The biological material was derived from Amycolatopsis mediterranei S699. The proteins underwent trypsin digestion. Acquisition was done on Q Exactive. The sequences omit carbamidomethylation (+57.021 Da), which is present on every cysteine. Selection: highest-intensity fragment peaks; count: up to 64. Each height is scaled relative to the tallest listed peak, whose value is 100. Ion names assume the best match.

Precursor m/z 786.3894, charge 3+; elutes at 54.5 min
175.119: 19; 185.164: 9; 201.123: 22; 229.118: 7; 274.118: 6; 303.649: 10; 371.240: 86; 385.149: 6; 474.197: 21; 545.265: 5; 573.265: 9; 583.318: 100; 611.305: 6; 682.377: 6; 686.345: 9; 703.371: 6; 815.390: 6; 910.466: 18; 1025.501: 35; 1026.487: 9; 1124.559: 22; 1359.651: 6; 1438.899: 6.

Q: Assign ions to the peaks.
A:
m/z 175.119: y1 +R
m/z 371.240: y3 +PV
m/z 583.318: y5 +PD
m/z 682.377: y6 +V
m/z 910.466: y8 +NN
m/z 1025.501: y9 +D
m/z 1124.559: y10 +V
m/z 274.118: b2 +WS
m/z 474.197: b4 +EA
m/z 573.265: b5 +V
m/z 686.345: b6 +L
m/z 815.390: b7 +E
m/z 385.149: b3-18

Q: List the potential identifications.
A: WSEAVLELM(ox)SAVDNNVPDPVR
Confidence: 99%

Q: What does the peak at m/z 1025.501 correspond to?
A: m/z 1025.501 corresponds to y9, i.e. the last 9 residues (DNNVPDPVR), charge 1+.

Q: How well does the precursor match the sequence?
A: Using the theoretical m/z of 786.3862, one obtains an error of +4.0 ppm.

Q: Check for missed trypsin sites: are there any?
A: Count: 0.

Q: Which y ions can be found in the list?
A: y1, y3, y5, y6, y8, y9 and y10.